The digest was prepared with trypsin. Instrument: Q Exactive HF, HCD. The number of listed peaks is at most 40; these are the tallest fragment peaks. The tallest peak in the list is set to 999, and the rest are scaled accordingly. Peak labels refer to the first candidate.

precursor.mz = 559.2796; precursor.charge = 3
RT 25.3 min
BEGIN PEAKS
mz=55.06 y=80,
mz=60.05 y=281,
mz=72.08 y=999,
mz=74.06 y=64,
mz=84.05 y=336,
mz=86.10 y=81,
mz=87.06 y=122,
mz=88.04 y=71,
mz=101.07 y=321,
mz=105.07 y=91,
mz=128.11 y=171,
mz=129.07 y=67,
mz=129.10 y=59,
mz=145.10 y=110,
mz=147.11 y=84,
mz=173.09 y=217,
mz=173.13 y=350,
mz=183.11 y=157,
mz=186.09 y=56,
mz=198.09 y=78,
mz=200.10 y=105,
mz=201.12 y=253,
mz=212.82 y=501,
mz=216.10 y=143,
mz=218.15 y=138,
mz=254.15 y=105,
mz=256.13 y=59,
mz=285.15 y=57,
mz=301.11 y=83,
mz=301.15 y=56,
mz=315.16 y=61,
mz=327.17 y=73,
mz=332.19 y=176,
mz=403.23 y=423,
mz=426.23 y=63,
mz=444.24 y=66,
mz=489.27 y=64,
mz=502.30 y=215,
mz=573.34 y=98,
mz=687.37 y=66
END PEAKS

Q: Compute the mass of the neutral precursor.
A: 1674.817 Da = 3 × (m/z − 1.00728).

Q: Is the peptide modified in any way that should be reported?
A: None to report.

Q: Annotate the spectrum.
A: 147.11 is y1, 74.06 is y1²⁺, 218.15 is y2, 332.19 is y3, 403.23 is y4, 502.30 is y5, 573.34 is y6, 687.37 is y7, 201.12 is b2, 444.24 is b5, 129.10 is y1-H2O, 315.16 is y3-NH3, 183.11 is b2-H2O, 254.15 is b3-H2O, 426.23 is b5-H2O, 173.13 is a2, 145.10 is int(TA-CO), 173.09 is int(TA), 186.09 is int(NA), 198.09 is int(QS-H2O), 200.10 is int(AQ), 216.10 is int(QS), 285.15 is int(NAV), 301.11 is int(DNA), 301.15 is int(TAQ), 60.05 is immonium S, 72.08 is immonium V, 84.05 is immonium Q-NH3, 87.06 is immonium N, 88.04 is immonium D, 101.07 is immonium Q

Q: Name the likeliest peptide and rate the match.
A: VTATAQSQSDNAVANAK (confidence 99%)

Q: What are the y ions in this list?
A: y1, y2, y3, y4, y5, y6 and y7.

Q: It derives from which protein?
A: Exopolysaccharide export protein/domain GumC/Wzc1 (GumC) (R53137_KAKDMLNK_00104, A0ABN9YNG7), residues 1594 to 1610.

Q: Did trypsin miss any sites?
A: No missed cleavages.